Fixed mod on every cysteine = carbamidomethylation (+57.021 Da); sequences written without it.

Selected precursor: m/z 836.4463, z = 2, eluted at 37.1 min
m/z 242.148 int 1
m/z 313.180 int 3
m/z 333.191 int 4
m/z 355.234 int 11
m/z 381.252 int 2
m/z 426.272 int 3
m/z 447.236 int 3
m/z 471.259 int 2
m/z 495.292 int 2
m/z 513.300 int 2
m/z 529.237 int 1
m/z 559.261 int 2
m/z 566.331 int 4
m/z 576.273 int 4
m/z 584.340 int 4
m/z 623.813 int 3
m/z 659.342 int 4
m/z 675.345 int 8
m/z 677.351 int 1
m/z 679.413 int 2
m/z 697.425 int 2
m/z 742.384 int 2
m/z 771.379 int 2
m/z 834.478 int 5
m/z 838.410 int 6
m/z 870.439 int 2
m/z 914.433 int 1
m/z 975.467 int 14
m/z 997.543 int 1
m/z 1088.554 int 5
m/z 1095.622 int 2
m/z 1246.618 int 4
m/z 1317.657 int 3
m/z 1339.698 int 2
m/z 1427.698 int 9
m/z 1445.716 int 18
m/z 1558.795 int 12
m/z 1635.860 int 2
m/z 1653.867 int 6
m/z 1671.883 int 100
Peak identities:
mz,ion
333.191,y2 +WK
447.236,y3 +N
576.273,y4 +E
675.345,y5 +V
838.410,y6 +Y
975.467,y7 +H
1088.554,y8 +L
1246.618,y10 +SA
623.813,y10²⁺
1317.657,y11 +A
1445.716,y12 +Q
1558.795,y13 +L
355.234,b3 +ILQ
426.272,b4 +A
513.300,b5 +S
584.340,b6 +A
697.425,b7 +L
834.478,b8 +H
997.543,b9 +Y
1339.698,b12 +VEN
1427.698,y12-H2O
495.292,b5-H2O
566.331,b6-H2O
679.413,b7-H2O
1671.883,parent
242.148,LQ internal
529.237,HYVE internal
Top candidate: ILQASALHYVENWK (prob. 99%)
PTMs: none | Molecular formula: C78H118N20O21 | Calculated mass: 1670.8780 Da | Precursor error: +0.0 ppm | Explained intensity: 88% | Source protein: Gamma carbonic anhydrase family protein (CCNA_02726, A0A0H3CCX8) | Termini: one end was not made by the enzyme | Stretches of unproven order: W13-K14

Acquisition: This one is from Caulobacter vibrioides NA1000. The sample: strain: NA1000; material: whole cells. Digestion enzyme: trypsin. Which instrument? timsTOF Pro.